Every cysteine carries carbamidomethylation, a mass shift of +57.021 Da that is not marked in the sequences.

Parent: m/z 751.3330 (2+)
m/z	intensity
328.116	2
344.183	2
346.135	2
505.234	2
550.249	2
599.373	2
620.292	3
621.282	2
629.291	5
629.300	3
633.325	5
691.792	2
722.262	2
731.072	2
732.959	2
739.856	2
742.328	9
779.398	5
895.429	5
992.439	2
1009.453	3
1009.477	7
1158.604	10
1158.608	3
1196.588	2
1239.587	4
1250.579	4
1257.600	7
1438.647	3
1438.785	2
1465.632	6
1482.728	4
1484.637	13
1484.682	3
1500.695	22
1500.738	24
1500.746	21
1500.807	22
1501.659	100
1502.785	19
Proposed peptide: EDTFNDFKENSR
Posterior probability: 99%
Alternatives: none close
Elemental formula: C63H92N18O25
Fragment matches: 1501.659 -> prec, 742.328 -> prec-H2O++, 1257.600 -> y10, 1009.477 -> y8, 633.325 -> y5, 895.429 -> y7, 1239.587 -> y10-H2O, 629.300 -> y10++, 620.292 -> y10-H2O++, 328.116 -> b3-H2O, 505.234 -> y4, 992.439 -> y8-NH3, 722.262 -> b6

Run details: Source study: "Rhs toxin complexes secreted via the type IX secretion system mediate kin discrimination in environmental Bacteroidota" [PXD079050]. The sample was taken from Chryseobacterium nematophagum. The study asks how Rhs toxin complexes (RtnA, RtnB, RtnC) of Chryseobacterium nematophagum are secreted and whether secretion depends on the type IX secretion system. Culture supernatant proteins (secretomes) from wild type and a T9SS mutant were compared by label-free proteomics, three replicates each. Experimental condition: material: culture supernatant (secreted proteins); time: overnight culture; extract: TCA precipitation. For digestion, trypsin was used. The data come from timsTOF HT.